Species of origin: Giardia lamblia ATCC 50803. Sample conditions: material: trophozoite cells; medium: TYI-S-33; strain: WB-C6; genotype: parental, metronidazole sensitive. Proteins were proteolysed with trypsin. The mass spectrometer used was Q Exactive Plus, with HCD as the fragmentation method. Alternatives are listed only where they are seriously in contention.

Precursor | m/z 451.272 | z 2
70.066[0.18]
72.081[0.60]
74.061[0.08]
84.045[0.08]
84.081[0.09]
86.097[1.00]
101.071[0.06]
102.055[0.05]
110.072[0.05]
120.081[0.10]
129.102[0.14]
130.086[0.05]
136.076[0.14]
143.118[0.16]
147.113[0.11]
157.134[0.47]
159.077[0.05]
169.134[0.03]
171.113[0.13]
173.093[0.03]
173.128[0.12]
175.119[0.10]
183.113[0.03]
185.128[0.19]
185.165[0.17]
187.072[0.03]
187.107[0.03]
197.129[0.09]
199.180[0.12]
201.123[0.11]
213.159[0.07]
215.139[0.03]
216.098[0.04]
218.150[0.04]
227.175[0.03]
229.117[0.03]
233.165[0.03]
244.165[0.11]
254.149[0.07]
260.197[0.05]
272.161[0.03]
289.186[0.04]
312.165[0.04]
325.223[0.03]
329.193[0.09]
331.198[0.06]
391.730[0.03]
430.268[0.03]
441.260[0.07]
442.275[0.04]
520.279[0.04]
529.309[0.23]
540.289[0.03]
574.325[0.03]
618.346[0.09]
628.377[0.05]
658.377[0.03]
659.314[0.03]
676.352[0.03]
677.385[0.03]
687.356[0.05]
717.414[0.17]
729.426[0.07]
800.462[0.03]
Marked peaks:
147.11	y1 +K
218.15	y2 +A
289.19	y3 +A
618.35	y6 +SEL
717.41	y7 +V
185.13	b2 +AI
129.10	y1-H2O
130.09	y1-NH3
201.12	y2-NH3
272.16	y3-NH3
157.13	a2
185.17	int. IV-CO
187.11	int. VS
213.16	int. IV
72.08	immonium V
84.05	immonium E-H2O
84.08	immonium K-NH3
86.10	immonium L/I
102.06	immonium E
Top candidate: AIVSELAAK, secure, 98%
PTMs: none | Elemental formula: C40H72N10O13 | Matched intensity: 55% | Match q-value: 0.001 | Order not fixed by the main ion series: A1-I2, S4-L6